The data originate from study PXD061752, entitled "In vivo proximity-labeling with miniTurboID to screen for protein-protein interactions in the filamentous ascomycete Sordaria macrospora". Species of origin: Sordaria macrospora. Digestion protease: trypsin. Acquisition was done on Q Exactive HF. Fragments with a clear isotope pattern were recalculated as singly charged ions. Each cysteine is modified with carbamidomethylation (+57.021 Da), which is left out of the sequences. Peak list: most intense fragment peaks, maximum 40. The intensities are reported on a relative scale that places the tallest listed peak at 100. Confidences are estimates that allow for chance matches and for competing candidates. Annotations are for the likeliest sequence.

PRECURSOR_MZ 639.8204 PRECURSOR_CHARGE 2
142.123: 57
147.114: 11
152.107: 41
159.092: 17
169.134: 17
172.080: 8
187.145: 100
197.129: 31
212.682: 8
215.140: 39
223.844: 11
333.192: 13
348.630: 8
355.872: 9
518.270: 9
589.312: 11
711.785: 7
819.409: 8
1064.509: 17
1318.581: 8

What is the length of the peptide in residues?
Peptide length = 12 residues.

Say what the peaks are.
{"y1+": 147.11, "immonium W": 159.09, "a2+": 187.15, "b2-H2O+": 197.13, "b2+": 215.14, "y2+": 333.19, "y4+": 518.27, "y5+": 589.31, "y7+": 819.41, "y10+": 1064.51}

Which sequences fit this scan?
LTSGTTEANAWK (99%)

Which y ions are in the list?
y1, y2, y4, y5, y7 and y10.

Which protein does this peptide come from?
Streptavidin (P22629, Streptomyces avidinii), residues 134 to 145.

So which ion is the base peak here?
You are looking at a2+ at m/z 187.145, which corresponds to the first 2 residues (LT), charge 1+, minus CO.